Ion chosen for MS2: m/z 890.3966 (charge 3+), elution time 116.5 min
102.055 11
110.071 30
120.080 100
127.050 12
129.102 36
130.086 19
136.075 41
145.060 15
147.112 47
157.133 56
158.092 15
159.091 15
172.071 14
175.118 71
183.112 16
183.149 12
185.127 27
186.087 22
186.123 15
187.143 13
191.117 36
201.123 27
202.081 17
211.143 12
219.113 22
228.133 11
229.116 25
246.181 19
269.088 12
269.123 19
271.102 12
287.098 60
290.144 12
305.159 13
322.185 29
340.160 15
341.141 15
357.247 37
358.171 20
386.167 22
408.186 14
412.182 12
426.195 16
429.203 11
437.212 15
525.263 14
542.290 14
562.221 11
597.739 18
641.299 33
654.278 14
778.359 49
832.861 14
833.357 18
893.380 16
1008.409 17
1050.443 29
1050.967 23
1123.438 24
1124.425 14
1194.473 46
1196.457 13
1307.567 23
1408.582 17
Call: LADGNVSNSFANATIADDDHGFFDR
How sure: 99%
Formula: C114H165N33O42
Precursor mass error: -4.1 ppm
Matched intensity: 55%
Cleavages seen: 14 of 24
Labelled peaks: 175.118 = y1 | 290.144 = y2 | 437.212 = y3 | 219.113 = y3++ | 641.299 = y5 | 778.359 = y6 | 893.380 = y7 | 1008.409 = y8 | 1123.438 = y9 | 562.221 = y9++ | 1194.473 = y10 | 597.739 = y10++ | 1307.567 = y11 | 654.278 = y11++ | 1408.582 = y12 | 832.861 = y15++ | 1050.443 = y19++ | 185.127 = b2 | 158.092 = y1-NH3 | 157.133 = a2 | 172.071 = internal GN | 186.087 = internal AN | 202.081 = internal SN | 287.098 = internal DGN | 358.171 = internal GNVS | 386.167 = internal DGNV | 110.071 = imm(H) | 120.080 = imm(F) | 833.357 = y15++ isotope

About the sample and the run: Proteins were cut into peptides with trypsin. Setup: Q Exactive, HCD.